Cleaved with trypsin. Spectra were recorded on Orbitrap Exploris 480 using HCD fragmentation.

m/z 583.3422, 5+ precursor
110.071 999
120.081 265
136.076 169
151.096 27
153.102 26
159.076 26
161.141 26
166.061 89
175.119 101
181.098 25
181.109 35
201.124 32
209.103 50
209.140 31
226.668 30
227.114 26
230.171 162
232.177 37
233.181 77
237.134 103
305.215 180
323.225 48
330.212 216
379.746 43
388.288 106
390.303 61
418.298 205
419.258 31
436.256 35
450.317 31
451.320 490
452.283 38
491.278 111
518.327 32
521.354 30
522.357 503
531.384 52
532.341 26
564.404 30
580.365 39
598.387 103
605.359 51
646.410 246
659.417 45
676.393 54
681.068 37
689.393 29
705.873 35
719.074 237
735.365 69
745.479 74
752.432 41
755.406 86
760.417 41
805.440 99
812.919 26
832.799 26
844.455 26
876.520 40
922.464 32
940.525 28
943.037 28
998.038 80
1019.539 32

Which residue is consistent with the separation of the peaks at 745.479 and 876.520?
A gap of 131.041 fits methionine (M), residue mass 131.040.

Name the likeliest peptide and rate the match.
(tmtpro)-ILDVMYSRLPK(tmtpro)DDVHAK(tmtpro) - 99%

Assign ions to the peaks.
mz,ion
451.320,y1 +K(tmtpro)
522.357,y2 +A
659.417,y3 +H
330.212,y3 2+
379.746,y4 2+ +V
418.298,b1 +(tmtpro)-I
531.384,b2 +L
646.410,b3 +D
745.479,b4 +V
876.520,b5 +M
719.074,b13 3+
689.393,b9-H2O 2+
390.303,a1
181.109,int. HA-CO
209.103,int. HA
209.140,int. VH-CO
237.134,int. VH
760.417,int. PK(tmtpro)DD
110.071,immonium H
136.076,immonium Y
305.215,tag ion

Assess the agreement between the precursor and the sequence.
That is an error of -1.0 ppm, since the calculated m/z is 583.3428.